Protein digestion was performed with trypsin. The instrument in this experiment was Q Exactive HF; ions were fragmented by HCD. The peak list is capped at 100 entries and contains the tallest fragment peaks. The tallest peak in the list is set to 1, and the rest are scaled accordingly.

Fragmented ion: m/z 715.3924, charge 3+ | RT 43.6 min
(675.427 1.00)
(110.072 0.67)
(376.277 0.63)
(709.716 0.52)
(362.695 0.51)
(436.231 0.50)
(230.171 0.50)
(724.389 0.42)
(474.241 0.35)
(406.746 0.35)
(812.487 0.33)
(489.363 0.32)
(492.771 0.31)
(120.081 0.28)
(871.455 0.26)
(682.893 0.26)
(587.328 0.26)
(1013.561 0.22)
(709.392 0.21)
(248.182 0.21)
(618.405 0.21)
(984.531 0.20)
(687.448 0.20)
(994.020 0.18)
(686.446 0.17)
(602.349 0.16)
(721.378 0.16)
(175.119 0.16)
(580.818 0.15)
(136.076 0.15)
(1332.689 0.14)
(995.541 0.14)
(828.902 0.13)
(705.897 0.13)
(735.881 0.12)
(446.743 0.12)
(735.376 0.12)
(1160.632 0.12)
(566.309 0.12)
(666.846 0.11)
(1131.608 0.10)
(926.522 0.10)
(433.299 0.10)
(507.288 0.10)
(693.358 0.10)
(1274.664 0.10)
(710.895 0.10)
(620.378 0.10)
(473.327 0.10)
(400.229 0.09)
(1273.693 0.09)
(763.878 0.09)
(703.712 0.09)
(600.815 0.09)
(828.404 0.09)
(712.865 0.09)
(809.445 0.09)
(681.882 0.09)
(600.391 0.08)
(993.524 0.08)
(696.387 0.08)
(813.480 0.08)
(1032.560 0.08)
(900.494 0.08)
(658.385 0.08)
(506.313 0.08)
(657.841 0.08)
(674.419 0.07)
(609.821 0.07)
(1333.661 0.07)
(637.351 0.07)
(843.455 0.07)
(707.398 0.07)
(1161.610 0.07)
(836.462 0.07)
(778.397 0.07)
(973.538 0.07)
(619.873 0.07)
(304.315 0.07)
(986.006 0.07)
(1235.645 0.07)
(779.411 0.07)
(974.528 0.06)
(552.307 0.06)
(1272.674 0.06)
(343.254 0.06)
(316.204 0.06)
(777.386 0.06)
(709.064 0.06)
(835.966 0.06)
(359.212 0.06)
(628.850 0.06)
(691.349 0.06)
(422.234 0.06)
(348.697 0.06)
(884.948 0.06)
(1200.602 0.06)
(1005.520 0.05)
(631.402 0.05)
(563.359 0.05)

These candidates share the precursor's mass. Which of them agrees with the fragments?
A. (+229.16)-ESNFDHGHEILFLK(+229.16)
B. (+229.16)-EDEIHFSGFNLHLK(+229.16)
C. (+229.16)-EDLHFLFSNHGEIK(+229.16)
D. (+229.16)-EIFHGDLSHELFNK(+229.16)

Option: C; peptide: (+229.16)-EDLHFLFSNHGEIK(+229.16).

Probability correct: 99%
Ion assignments:
mz,ion
376.28,y1
489.36,y2
618.41,y3
675.43,y4
812.49,y5
406.75,y5++
926.52,y6
1013.56,y7
507.29,y7++
1160.63,y8
580.82,y8++
637.35,y9++
710.90,y10++
835.97,y12++
359.21,b1
474.24,b2
587.33,b3
724.39,b4
362.70,b4++
871.46,b5
436.23,b5++
984.53,b6
492.77,b6++
1131.61,b7
566.31,b7++
609.82,b8++
1332.69,b9
666.85,b9++
735.38,b10++
763.88,b11++
828.40,b12++
884.95,b13++
600.39,y3-H2O
995.54,y7-H2O
628.85,y9-NH3++
600.82,b8-H2O++
657.84,b9-H2O++
696.39,a4
843.46,a5
709.39,precursor-H2O+++
709.72,precursor-NH3+++
110.07,immonium H
120.08,immonium F
230.17,whole tag
735.88,b10++ isotope
828.90,b12++ isotope
836.46,y12++ isotope